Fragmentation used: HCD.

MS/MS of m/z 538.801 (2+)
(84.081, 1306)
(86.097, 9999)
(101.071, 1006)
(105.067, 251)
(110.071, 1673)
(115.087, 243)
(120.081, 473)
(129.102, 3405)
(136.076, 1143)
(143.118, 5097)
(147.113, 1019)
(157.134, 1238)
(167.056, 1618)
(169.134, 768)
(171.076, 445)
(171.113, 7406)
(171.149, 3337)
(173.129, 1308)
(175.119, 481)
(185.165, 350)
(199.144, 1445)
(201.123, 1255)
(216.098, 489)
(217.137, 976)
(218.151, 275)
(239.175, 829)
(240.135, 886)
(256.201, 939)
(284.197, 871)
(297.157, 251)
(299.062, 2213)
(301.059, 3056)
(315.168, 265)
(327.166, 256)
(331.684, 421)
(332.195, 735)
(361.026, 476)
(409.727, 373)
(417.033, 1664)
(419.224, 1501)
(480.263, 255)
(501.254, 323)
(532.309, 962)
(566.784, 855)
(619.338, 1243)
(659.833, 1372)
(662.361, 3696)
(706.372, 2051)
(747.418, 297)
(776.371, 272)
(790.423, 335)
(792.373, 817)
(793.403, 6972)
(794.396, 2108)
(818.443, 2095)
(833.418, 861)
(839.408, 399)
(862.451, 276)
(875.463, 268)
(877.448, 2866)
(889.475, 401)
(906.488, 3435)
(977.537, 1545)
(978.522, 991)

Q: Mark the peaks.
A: 147.113: y1 +K | 218.151: y2 +A | 332.195: y3 +N | 419.224: y4 +S | 532.309: y5 +L | 619.338: y6 +S | 706.372: y7 +S | 793.403: y8 +S | 906.488: y9 +L | 171.113: b2 +VA | 284.197: b3 +L | 129.102: y1-H2O | 201.123: y2-NH3 | 315.168: y3-NH3 | 776.371: y8-NH3 | 480.263: y10-H2O++ | 143.118: a2 | 256.201: a3 | 84.081: Imm-K-NH3 | 86.097: Imm-L/I

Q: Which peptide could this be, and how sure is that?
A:
1) VALSSSLSNAK (confidence 0.99)

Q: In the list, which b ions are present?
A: b2 and b3.

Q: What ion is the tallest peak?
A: The annotation at m/z 86.097 is Imm-L/I, which stands for the immonium ion of leucine or isoleucine.

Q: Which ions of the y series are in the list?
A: y1, y2, y3, y4, y5, y6, y7, y8 and y9.